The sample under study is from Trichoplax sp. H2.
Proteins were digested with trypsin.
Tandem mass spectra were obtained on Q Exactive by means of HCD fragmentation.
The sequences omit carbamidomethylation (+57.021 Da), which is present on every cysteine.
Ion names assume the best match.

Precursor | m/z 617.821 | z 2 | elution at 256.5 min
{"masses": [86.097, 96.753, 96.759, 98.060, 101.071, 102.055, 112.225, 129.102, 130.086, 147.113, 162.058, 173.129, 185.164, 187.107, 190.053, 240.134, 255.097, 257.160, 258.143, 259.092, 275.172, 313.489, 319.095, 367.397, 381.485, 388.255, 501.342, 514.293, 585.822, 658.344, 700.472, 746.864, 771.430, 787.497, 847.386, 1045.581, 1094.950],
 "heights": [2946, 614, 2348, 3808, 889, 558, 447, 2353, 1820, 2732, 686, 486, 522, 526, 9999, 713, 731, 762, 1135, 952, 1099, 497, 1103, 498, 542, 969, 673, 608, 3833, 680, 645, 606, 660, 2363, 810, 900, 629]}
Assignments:
- 147.113: y(1) +K
- 275.172: y(2) +Q
- 388.255: y(3) +I
- 501.342: y(4) +L
- 700.472: y(6) +AK
- 787.497: y(7) +S
- 1045.581: y(9) +EE
- 190.053: b(1) +[+42.0106]-M[+15.9949]
- 319.095: b(2) +E
- 847.386: b(7)
- 129.102: y(1)-H2O
- 130.086: y(1)-NH3
- 257.160: y(2)-H2O
- 258.143: y(2)-NH3
- 514.293: y(9)-H2O^2
- 255.097: b(2)-CH4SO
- 162.058: a(1)
- 585.822: precursor-CH4SO^2
- 259.092: int. EE
- 86.097: immonium L/I
- 101.071: immonium Q
- 102.055: immonium E
Top candidate: [+42.0106]-M[+15.9949]EESAKLIQK
Estimated probability: 0.99
Next best: nothing close
PTMs: acetylation on the N-terminus and oxidation on M1
Theoretical neutral mass: 1233.6275 Da
Share of listed intensity explained: 74%
Backbone bonds with an ion: 8 of 9
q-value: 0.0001
From protein: 14-3-3 domain-containing protein (TRIADDRAFT_63361, B3S468)
Location: 1-10
Precursor neutral mass: 1233.627 Da
Residues the ladder does not order: A5-K6